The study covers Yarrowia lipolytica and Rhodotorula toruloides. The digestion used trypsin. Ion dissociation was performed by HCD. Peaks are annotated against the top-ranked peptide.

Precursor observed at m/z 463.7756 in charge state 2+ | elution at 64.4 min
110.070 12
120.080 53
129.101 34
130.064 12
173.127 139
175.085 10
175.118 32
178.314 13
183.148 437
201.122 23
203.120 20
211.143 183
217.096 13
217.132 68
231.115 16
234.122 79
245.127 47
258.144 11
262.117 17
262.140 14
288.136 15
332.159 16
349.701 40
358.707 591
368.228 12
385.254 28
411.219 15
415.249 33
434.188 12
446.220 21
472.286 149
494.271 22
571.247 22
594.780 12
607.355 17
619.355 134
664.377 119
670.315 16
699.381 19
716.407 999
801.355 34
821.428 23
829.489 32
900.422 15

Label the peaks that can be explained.
Imm-F = 120.08; y1 = 175.12; a2 = 183.15; b2 = 211.14; internal PF-CO = 217.13; internal PF = 245.13; internal PFS = 332.16; y6-H2O++ = 349.70; y6++ = 358.71; y3-NH3 = 368.23; y3 = 385.25; y7++ = 415.25; y4 = 472.29; y5 = 619.36; y6-NH3 = 699.38; y6 = 716.41; y7 = 829.49

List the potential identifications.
{"PLPFSPLR": "confident, 99%"}

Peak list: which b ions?
b2.